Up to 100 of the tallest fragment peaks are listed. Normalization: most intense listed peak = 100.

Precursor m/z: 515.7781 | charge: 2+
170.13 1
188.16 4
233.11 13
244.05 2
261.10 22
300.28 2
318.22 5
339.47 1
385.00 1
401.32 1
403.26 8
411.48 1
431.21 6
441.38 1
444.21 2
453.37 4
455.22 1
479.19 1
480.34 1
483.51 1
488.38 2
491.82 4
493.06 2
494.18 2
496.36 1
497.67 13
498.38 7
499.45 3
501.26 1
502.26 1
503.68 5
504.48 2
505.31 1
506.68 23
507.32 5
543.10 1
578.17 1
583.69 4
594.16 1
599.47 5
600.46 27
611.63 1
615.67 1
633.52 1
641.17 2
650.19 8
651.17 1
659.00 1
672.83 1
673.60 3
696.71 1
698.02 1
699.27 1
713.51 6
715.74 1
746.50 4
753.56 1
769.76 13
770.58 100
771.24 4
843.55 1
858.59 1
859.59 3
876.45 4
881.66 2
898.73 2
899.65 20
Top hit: MEGLFNAIK[Label:13C(6)15N(2)]
Conf.: secure, 99%
Alternatives: none close
Mods: a heavy SILAC label on K9
Molecular formula: C40[13C]6H75N9[15N]2O13S
Calculated monoisotopic mass: 1029.5409 Da
Precursor mass error: +0.8 ppm
Bond coverage: 6 of 8
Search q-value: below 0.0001
Taxon: Staphylococcus aureus
Observed mass: 1029.542 Da
Fragment ions: 233.11 [a2+]; 261.10 [b2+]; 318.22 [b3+]; 403.26 [a4+]; 431.21 [b4+]; 453.37 [y4+]; 506.68 [p-H2O++]; 600.46 [y5+]; 713.51 [y6+]; 746.50 [b7-NH3+]; 770.58 [y7+]; 859.59 [b8-NH3+]; 876.45 [b8+]; 899.65 [y8+]

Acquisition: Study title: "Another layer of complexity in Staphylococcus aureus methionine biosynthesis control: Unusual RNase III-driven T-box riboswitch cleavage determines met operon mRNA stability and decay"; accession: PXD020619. In terms of species, the sample is from Staphylococcus aureus subsp. aureus str. Newman. Proteins were digested with trypsin. Ions fragmented via CID. Fragment m/z values are accurate only to about 0.5.